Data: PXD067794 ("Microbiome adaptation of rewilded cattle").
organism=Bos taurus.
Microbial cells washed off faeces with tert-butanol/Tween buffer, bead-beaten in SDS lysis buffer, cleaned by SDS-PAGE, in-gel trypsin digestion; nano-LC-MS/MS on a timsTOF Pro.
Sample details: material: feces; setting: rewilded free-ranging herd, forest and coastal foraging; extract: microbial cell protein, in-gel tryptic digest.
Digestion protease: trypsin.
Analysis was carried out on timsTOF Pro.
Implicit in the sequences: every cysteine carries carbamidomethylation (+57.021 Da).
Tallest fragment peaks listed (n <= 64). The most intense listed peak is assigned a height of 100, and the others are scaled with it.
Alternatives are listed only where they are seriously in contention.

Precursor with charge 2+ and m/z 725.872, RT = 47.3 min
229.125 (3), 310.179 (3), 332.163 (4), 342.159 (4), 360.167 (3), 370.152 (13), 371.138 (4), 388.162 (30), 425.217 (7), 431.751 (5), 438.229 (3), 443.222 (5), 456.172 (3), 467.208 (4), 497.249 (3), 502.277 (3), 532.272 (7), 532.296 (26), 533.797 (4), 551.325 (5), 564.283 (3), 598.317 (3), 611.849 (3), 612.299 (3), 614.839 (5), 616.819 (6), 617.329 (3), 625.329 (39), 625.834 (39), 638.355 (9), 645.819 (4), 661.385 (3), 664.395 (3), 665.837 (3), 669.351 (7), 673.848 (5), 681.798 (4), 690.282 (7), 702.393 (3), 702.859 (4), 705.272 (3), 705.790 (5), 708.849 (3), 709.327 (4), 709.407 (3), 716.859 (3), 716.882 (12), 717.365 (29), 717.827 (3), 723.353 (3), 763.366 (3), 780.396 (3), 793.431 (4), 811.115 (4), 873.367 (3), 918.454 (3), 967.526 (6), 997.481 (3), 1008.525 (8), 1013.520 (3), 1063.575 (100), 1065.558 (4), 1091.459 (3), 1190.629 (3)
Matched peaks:
1063.575  y(9)
625.834  y(10)++ M+1
625.329  y(10)++
388.162  b(3)
717.365  precursor-NH3++
532.296  y(9)++
370.152  b(3)-H2O
638.355  y(5)
616.819  y(10)-NH3++
551.325  y(4)
467.208  b(4)-H2O
371.138  b(3)-NH3
438.229  y(3)
1013.520  b(9)
360.167  a(3)
716.859  precursor-H2O++
310.179  y(2)
Interpretation: NSWPSQISLQYK - confident, 98%
Modified residues: none; Molecular formula: C66H99N17O20; Explained intensity: 62%; Bonds covered: 6 of 11; Protein: Chymotrypsin-like elastase family member 1 (CELA1, Q28153); Protein positions: 36-47